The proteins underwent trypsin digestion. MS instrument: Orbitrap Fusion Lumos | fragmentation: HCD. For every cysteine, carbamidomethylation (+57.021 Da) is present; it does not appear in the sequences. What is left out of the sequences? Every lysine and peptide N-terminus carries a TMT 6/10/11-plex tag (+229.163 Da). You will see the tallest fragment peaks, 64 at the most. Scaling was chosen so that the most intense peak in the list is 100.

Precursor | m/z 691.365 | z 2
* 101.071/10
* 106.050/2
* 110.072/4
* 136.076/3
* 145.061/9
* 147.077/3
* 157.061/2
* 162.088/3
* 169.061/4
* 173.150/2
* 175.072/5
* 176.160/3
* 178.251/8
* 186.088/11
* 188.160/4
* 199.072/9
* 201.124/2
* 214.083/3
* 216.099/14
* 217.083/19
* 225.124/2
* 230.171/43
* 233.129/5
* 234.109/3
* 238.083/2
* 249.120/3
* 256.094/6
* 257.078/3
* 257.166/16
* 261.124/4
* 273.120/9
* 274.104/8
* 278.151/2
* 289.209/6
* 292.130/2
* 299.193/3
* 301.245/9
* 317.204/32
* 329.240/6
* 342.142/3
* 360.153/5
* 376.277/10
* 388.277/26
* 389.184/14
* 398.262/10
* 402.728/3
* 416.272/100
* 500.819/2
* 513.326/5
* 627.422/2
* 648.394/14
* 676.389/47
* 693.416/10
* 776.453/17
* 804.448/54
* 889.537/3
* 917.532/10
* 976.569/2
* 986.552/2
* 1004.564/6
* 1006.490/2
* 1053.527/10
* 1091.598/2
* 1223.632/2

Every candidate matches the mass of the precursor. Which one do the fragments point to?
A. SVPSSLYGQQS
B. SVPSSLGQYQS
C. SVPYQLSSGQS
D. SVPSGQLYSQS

C, that is, SVPYQLSSGQS. Counting the matched b and y ions gives 5 for A, 5 for B, 10 for C and 5 for D.

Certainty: high, 99%
Marked peaks: b2+ (416.272), b5+ (804.448), b4+ (676.389), cleaved tag (230.171), b1+ (317.204), a2+ (388.277), y2-NH3+ (217.083), a5+ (776.453), a4+ (648.394), int(PYQ) (389.184), y2-H2O+ (216.099), int(GQ) (186.088), b2-H2O+ (398.262), Imm-Q (101.071), b6+ (917.532), y3-H2O+ (273.120), int(SG) (145.061), y3-NH3+ (274.104), a1+ (289.209), b7+ (1004.564), b3+ (513.326), int(PY-CO) (233.129), int(SS) (175.072), y4-H2O+ (360.153), int(PY) (261.124), a6+ (889.537), int(SS-CO) (147.077), y2+ (234.109), Imm-Y (136.076), a7+ (976.569), b7-H2O+ (986.552), int(YQ) (292.130), b8+ (1091.598), int(LS) (201.124), int(SS-H2O) (157.061), y1+ (106.050)